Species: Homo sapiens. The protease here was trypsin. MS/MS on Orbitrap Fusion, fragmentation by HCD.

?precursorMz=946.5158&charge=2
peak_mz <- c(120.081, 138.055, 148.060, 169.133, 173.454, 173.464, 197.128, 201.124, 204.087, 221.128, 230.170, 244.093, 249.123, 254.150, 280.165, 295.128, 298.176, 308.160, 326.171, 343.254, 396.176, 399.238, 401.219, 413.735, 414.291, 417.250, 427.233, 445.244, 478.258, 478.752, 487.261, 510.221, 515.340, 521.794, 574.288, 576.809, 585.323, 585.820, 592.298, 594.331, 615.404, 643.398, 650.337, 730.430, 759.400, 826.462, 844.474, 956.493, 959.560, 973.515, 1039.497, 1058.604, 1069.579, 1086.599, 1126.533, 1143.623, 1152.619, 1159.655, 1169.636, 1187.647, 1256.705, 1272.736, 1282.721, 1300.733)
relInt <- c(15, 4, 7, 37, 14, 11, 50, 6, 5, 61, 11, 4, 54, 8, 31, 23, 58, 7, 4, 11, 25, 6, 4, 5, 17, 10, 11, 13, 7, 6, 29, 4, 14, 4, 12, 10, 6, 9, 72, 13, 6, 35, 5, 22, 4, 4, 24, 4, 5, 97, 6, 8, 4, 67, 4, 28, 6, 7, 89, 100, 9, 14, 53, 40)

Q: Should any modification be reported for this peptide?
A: Yes, modified as follows: a TMT 6/10/11-plex tag on the N-terminus.

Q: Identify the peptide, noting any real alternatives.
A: [TMT6plex]-LATQSNEITIPVTFE
Match confidence: very high, 99%

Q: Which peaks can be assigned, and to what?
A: imm F at 120.081, y1 at 148.060, int(PV-28) at 169.133, int(PV) at 197.128, int(VT) at 201.124, int(TF-28) at 221.128, cleaved tag at 230.170, int(NE) at 244.093, int(TF) at 249.123, int(PVT-18) at 280.165, y2 at 295.128, int(PVT) at 298.176, b1 at 343.254, y3 at 396.176, b2 at 414.291, int(PVTF) at 445.244, b3 at 515.340, y5-18 at 574.288, y5 at 592.298, a4 at 615.404, b4 at 643.398, b5 at 730.430, b6-18 at 826.462, b6 at 844.474, b7-17 at 956.493, b7 at 973.515, a8 at 1058.604, b8-17 at 1069.579, b8 at 1086.599, a9 at 1159.655, b9-18 at 1169.636, b9 at 1187.647, a10 at 1272.736, b10-18 at 1282.721, b10 at 1300.733